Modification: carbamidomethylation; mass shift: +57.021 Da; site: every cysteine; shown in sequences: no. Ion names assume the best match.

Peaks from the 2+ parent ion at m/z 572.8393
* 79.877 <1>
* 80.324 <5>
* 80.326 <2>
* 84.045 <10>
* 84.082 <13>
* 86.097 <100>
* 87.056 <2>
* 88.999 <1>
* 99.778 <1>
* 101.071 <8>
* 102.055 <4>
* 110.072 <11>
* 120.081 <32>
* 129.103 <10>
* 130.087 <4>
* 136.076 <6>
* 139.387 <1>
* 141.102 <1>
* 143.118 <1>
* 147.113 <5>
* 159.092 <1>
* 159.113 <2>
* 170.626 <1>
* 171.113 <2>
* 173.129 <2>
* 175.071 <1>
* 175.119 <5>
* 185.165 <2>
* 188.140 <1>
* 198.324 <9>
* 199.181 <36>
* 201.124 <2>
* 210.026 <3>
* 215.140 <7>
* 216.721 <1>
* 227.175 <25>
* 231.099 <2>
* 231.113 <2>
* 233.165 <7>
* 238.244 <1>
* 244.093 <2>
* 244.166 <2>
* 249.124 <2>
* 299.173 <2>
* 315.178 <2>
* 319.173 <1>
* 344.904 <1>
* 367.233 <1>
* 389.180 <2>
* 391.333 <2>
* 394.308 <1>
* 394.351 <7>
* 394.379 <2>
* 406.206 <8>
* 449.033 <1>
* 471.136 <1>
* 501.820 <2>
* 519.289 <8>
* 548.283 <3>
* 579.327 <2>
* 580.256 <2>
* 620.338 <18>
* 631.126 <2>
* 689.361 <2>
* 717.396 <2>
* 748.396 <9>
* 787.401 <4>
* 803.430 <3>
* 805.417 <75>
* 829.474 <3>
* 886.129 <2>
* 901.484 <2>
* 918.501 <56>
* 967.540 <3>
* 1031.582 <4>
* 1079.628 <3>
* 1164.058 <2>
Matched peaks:
* 86.097 = imm. L/I
* 805.417 = y8
* 918.501 = y9
* 199.181 = a2
* 227.175 = b2
* 620.338 = y6
* 84.045 = imm. Q-NH3
* 748.396 = y7
* 406.206 = y4
* 101.071 = imm. Q
* 519.289 = y5
* 215.140 = internal-TI
* 175.119 = y1
* 1031.582 = y10
* 787.401 = y8-H2O
* 299.173 = internal-IGQ
* 201.124 = internal-IS
* 171.113 = internal-IG
* 389.180 = y4-NH3
* 173.129 = internal-IS-CO
* 319.173 = y3
* 143.118 = internal-IG-CO
Leading candidate: LLIGQTISGSR
Estimated confidence: 0.99
Modifications: none
Elemental formula: C49H89N15O16
Monoisotopic mass: 1143.6612 Da
Order taken from the database: G9-S10

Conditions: Derived from Schistosoma mansoni. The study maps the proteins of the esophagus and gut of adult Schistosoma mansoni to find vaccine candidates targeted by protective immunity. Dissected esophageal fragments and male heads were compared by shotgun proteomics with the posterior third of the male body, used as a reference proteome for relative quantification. Conditions of this sample: material: esophageal fragment; time: adult, 45 days after mouse infection. Enzyme: trypsin.